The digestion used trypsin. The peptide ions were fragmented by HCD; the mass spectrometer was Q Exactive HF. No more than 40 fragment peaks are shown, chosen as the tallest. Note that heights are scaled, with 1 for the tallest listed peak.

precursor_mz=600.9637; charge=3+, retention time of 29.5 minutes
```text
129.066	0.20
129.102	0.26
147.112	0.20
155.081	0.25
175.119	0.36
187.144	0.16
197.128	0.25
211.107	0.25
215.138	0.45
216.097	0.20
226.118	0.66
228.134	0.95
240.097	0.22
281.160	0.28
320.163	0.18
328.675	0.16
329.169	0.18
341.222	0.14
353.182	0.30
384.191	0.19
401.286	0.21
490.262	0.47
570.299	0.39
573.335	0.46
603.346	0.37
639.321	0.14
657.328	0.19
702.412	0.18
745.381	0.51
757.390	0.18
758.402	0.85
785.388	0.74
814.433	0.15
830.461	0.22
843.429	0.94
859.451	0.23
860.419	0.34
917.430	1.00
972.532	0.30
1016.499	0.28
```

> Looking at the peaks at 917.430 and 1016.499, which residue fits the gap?
Peak-to-peak difference 99.069; matches valine (V), residue mass 99.068.

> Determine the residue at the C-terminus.
R, arginine.

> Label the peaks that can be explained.
175.12 y1 +R, 401.29 y3 +LI, 573.34 y5 +GD, 745.38 y7 +GD, 917.43 y9 +GD, 1016.50 y10 +V, 570.30 b5, 657.33 b6 +S, 329.17 b6^2, 785.39 b7 +Q, 639.32 b6-18, 320.16 b6-18^2, 384.19 b7-18^2, 757.39 a7

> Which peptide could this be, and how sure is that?
RPSTQSQVGDGDGDLIR (99%)

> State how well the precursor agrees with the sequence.
Against the calculated m/z of 600.9660, the error is -3.8 ppm.

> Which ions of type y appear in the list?
y1, y3, y5, y7, y9 and y10.